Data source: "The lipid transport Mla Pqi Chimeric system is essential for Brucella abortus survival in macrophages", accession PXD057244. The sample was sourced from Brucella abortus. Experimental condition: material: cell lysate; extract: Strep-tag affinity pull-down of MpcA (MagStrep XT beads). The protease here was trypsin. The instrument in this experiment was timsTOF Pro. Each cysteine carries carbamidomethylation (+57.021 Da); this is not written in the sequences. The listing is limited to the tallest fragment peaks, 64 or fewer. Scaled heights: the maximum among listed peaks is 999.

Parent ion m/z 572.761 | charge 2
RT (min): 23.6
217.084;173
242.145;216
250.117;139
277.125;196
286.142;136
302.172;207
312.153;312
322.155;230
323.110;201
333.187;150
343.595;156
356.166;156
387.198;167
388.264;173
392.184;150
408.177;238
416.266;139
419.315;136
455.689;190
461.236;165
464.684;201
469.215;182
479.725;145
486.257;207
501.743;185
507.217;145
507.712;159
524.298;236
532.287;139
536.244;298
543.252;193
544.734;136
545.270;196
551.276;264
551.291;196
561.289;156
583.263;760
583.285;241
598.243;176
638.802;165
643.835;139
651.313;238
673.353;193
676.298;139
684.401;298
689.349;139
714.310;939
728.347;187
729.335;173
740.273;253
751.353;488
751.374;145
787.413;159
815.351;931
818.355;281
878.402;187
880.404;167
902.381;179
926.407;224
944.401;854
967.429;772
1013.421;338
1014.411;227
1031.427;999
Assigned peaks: 322.16 -> y2 +M[Oxidation]R, 469.22 -> y3 +F, 583.26 -> y4 +N, 714.31 -> y5 +M, 815.35 -> y6 +T, 408.18 -> y6++, 944.40 -> y7 +E, 1031.43 -> y8 +S, 676.30 -> b6, 751.35 -> y6-CH4SO, 967.43 -> y8-CH4SO, 1013.42 -> y8-H2O, 1014.41 -> y8-NH3, 507.22 -> y8-H2O++, 507.71 -> y8-NH3++, 312.15 -> b3-H2O, 302.17 -> a3
Potential peptides:
  ISETMNFM[Oxidation]R | 0.99
Modified residues: oxidation on M8
Calculated monoisotopic mass: 1143.5053 Da
Share of listed intensity explained: 48%
Backbone bonds with an ion: 7 of 8
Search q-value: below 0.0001
Order taken from the database: M8-R9